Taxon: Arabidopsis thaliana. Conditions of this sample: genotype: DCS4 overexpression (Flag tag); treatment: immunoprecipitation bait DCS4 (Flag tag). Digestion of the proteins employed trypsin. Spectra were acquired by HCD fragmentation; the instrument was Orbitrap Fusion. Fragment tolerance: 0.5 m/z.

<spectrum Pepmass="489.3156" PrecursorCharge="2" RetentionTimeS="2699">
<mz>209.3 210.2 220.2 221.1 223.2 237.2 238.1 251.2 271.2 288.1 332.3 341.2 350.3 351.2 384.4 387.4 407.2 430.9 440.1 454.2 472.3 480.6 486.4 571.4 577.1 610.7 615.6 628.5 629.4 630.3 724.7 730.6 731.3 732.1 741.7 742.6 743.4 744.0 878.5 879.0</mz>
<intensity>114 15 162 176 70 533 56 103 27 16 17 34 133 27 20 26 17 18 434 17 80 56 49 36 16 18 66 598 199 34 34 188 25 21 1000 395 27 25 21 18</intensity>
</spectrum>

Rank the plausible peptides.
VHLGVALLR (firm)

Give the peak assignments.
y4 472.3, y5 571.4, y6 628.5, y7 741.7, y8 878.5, y8^2+ 440.1, b2 237.2, b3 350.3, y2-NH3 271.2, y3-NH3 384.4, b2-NH3 220.2, b3-H2O 332.3, a2 209.3, b3 M+1 351.2, y6 M+1 629.4, y7 M+1 742.6